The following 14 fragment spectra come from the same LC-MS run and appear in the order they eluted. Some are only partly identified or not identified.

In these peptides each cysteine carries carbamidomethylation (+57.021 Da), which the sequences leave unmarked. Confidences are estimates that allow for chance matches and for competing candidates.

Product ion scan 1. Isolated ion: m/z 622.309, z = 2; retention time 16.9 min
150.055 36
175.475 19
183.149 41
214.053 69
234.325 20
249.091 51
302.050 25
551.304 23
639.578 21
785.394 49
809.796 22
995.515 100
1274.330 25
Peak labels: 785.394 [y9]; 995.515 [y11 +PI]; 249.091 [b2 +TM[+15.9949]]
What it could be: {"TM[+15.9949]PISGGHVGGSK": 0.60}

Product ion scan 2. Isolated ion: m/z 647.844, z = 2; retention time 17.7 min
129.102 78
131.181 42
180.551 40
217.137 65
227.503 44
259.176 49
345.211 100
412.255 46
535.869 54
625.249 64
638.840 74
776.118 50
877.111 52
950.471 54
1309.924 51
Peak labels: 345.211 [y3 +PTK]; 950.471 [b7]; 129.102 [y1-H2O]; 217.137 [a2]; 638.840 [precursor-H2O²⁺]
What it could be: {"MIYREEKPTK": 0.60}

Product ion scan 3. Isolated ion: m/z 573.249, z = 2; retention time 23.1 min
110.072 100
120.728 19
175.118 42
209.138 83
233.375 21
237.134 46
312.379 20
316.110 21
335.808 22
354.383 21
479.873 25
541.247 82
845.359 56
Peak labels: 175.118 [y1 +R]; 237.134 [b2 +HV]; 845.359 [y7-CH4SO]; 209.138 [a2]; 541.247 [precursor-CH4SO²⁺]; 110.072 [imm(H)]
What it could be: {"HVDM[+15.9949]DDLER": 0.90}
Formula: C45H72N14O19S | Protein: 8-amino-7-ketopelargonate synthase (BATR1942_06300, A0ABM5LWI7) | Taxon: Bacillus atrophaeus

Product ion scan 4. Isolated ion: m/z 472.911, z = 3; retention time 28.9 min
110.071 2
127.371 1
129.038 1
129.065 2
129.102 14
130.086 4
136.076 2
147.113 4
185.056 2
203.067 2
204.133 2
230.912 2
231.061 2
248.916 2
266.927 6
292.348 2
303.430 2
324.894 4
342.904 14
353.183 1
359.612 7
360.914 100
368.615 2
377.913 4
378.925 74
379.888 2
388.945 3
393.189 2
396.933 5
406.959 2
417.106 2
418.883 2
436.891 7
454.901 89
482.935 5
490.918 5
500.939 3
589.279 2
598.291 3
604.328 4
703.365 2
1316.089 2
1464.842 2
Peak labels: none
What it could be: not identified

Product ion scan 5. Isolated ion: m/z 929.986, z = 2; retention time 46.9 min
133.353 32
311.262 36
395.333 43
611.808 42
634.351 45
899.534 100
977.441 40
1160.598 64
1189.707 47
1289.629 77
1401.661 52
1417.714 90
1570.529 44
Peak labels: 899.534 [y9]; 1160.598 [y11 +CT]; 1289.629 [y12 +E]; 1417.714 [y13 +Q]
What it could be: {"IGTAVQECTPNGVTVGKK": 0.60}

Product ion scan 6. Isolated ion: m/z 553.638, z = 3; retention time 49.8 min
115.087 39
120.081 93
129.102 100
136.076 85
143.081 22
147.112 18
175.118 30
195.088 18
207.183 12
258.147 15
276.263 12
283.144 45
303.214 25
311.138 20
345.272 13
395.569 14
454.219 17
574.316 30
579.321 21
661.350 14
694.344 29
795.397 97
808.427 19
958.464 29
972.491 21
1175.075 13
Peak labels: none
What it could be: not identified

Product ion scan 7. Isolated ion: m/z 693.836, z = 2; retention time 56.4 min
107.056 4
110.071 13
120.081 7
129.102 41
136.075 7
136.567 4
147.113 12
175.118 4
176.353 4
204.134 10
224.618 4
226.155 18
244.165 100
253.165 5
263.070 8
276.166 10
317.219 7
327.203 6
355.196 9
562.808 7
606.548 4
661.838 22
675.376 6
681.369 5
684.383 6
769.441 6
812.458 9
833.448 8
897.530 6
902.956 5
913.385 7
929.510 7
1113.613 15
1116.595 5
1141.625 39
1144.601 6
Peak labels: 147.113 [y1 +K]; 244.165 [y2 +P]; 833.448 [y7]; 562.808 [y9²⁺ +YK]; 263.070 [b2 +M[+15.9949]D]; 129.102 [y1-H2O]; 226.155 [y2-H2O]; 327.203 [y3-CH4SO]; 769.441 [y7-CH4SO]; 661.838 [precursor-CH4SO²⁺]; 136.075 [imm(Y)]
What it could be: {"M[+15.9949]DYKDTLLM[+15.9949]PK": 0.90}
Formula: C60H99N13O20S2 | Protein: Isoleucine--tRNA ligase (ileS, A0ABM5LW45) | Taxon: Bacillus atrophaeus

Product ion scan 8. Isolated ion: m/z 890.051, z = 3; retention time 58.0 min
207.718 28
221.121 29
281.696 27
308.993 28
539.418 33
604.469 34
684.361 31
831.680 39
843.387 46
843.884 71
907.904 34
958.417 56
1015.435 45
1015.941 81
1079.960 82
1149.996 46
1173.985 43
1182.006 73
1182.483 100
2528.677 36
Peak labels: 843.387 [y15²⁺]; 907.904 [y16²⁺ +E]; 958.417 [y17²⁺ +T]; 1015.435 [y18²⁺ +N]; 1079.960 [y19²⁺ +E]; 1182.006 [y21²⁺ +GM[+15.9949]]; 1149.996 [y21-CH4SO²⁺]; 843.884 [y15²⁺ M+1]; 1015.941 [y18²⁺ M+1]
What it could be: {"SAFGM[+15.9949]ENTESTESRSDQESFGEVK": 0.90}
Formula: C108H166N30O47S | Protein: Lyase (BATR1942_08790, A0ABM5LXT6) | Taxon: Bacillus atrophaeus

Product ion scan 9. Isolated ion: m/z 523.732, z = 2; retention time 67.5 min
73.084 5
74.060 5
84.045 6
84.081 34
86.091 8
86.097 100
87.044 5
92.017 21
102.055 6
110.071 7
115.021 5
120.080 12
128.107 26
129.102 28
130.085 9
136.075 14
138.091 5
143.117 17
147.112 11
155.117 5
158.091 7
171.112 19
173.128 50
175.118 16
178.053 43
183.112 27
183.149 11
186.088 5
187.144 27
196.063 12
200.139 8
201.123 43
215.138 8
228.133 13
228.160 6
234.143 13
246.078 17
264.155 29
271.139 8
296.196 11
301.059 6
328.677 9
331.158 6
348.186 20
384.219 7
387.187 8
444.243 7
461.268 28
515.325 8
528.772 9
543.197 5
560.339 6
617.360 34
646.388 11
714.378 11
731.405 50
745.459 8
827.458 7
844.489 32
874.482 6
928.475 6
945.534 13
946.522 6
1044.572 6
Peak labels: none
What it could be: unknown
Part of the spectrum fits: VTLNGVLNSK [z=2] - 147.112 [y1]; 201.123 [b2]; 234.143 [y2]; 348.186 [y3]; 560.339 [y5]; 617.360 [y6]; 731.405 [y7]; 844.489 [y8]; 945.534 [y9]

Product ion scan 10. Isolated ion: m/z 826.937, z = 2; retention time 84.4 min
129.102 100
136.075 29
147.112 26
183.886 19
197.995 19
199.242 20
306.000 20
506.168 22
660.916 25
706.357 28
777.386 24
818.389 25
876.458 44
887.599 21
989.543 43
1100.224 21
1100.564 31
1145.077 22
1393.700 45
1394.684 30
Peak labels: 147.112 [y1 +K]; 706.357 [y6]; 876.458 [y8 +GI]; 989.543 [y9 +L]; 1393.700 [y12 +FEQ]; 777.386 [b6]; 129.102 [y1-H2O]; 1100.564 [y10-NH3]
What it could be: {"KMFEQLGITDETLK": 0.90}
Formula: C73H121N17O24S | Protein: Methionine--tRNA ligase (metG, A0ABM5M3D2) | Taxon: Bacillus atrophaeus

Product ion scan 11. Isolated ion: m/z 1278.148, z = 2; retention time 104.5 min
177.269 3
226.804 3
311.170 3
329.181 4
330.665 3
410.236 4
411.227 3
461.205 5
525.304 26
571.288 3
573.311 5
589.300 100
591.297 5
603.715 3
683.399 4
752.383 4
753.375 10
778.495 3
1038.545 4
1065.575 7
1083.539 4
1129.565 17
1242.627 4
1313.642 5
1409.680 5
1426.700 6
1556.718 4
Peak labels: 589.300 [y5]; 1129.565 [y11]; 329.181 [b3 +QSI]; 1313.642 [b12]; 1426.700 [b13 +I]; 525.304 [y5-CH4SO]; 571.288 [y5-H2O]; 1065.575 [y11-CH4SO]; 311.170 [b3-H2O]; 410.236 [b4-H2O]; 411.227 [b4-NH3]; 752.383 [b7-H2O]; 753.375 [b7-NH3]; 1409.680 [b13-NH3]
What it could be: {"QSIVENVTQGEQIPAMAAVPPTM[+15.9949]K": 0.60}

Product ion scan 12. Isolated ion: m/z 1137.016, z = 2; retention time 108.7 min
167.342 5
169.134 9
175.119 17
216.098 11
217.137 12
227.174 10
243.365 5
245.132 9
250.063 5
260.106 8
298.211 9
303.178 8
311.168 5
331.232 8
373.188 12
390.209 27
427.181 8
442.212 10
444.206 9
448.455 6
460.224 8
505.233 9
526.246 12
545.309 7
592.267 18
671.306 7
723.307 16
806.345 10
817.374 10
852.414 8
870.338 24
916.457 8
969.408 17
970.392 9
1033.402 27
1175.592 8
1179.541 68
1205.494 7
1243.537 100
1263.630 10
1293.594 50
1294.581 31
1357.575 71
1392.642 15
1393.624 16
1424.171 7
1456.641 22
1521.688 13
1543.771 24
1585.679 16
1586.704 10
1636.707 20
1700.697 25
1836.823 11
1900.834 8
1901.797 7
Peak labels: 175.119 [y1 +R]; 303.178 [y3 +GA]; 390.209 [y4 +S]; 505.233 [y5 +D]; 592.267 [y6 +S]; 723.307 [y7 +M]; 870.338 [y8 +M[+15.9949]]; 1033.402 [y9 +Y]; 1243.537 [y11 +PI]; 1357.575 [y12 +N]; 1456.641 [y13 +V]; 1585.679 [y14 +E]; 1700.697 [y15 +D]; 1900.834 [y17 +SL]; 245.132 [b2 +LM]; 373.188 [b3 +Q]; 460.224 [b4 +S]; 817.374 [b7 +LDE]; 916.457 [b8 +V]; 806.345 [y8-CH4SO]; 969.408 [y9-CH4SO]; 1179.541 [y11-CH4SO]; 1521.688 [y14-CH4SO]; 442.212 [b4-H2O]; 671.306 [b6-NH3]; 217.137 [a2]; 216.098 [internal-QS]; 260.106 [internal-MQ]; 311.168 [internal-VNP]; 444.206 [internal-QSLD]
What it could be: {"LMQSLDEVNPIYM[+15.9949]MSDSGAR": 0.95}
Formula: C94H153N25O34S3 | Protein: DNA-directed RNA polymerase subunit beta' (rpoC, A0ABM5M3F4) | Taxon: Bacillus atrophaeus

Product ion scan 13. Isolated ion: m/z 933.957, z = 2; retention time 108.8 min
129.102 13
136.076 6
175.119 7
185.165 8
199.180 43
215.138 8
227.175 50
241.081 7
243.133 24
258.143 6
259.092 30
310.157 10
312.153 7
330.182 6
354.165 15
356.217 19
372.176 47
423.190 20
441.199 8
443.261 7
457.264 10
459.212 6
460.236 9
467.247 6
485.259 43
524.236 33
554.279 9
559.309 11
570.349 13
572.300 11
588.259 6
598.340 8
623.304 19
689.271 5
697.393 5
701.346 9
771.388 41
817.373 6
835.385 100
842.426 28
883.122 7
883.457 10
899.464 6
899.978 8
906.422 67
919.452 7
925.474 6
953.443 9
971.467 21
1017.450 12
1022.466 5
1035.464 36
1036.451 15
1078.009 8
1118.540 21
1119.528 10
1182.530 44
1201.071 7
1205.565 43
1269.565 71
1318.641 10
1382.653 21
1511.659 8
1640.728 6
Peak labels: 423.190 [y3 +M[+15.9949]EK]; 524.236 [y4 +T]; 623.304 [y5 +V]; 835.385 [y7 +PD]; 906.422 [y8 +A]; 1035.464 [y9 +E]; 1182.530 [y10 +F]; 1269.565 [y11 +S]; 1382.653 [y12 +L]; 1640.728 [y14 +EE]; 227.175 [b2 +LL]; 356.217 [b3 +E]; 485.259 [b4 +E]; 598.340 [b5 +L]; 129.102 [y1-H2O]; 258.143 [y2-H2O]; 460.236 [y4-CH4SO]; 559.309 [y5-CH4SO]; 771.388 [y7-CH4SO]; 817.373 [y7-H2O]; 842.426 [y8-CH4SO]; 971.467 [y9-CH4SO]; 1017.450 [y9-H2O]; 1118.540 [y10-CH4SO]; 1205.565 [y11-CH4SO]; 1318.641 [y12-CH4SO]; 467.247 [b4-H2O]; 199.180 [a2]; 457.264 [a4]; 570.349 [a5]; 215.138 [internal-LE-CO]; 241.081 [internal-EE-H2O]; 243.133 [internal-LE]; 259.092 [internal-EE]; 312.153 [internal-PDV]; 354.165 [internal-LEE-H2O]; 372.176 [internal-LEE]
What it could be: {"LLEELSFEAPDVTM[+15.9949]EK": 0.99}
Formula: C82H131N17O30S | Protein: ATP-dependent protease ATPase subunit HslU (hslU, A0ABM5LW89) | Taxon: Bacillus atrophaeus

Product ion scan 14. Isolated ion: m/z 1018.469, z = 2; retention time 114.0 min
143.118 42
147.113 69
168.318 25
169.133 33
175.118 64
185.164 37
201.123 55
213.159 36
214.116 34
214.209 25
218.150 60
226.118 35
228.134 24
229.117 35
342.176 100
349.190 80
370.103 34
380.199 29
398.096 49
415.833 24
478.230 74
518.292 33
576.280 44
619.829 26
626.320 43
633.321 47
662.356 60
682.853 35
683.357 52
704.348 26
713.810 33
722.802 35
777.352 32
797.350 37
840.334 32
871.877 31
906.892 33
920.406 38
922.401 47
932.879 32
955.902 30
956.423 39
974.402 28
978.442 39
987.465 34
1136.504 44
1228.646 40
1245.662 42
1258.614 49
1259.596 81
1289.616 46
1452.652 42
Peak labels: none
What it could be: no reliable match

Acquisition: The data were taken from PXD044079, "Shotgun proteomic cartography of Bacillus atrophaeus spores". Source species: Bacillus atrophaeus ATCC 9372. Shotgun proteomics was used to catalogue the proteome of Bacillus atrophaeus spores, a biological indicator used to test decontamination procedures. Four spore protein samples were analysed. The sample: strain: ATCC 9372; material: spores; extract: SDS-PAGE single band, trypsin digest. The protein sample was treated with trypsin for digestion. Instrument used: Q Exactive HF.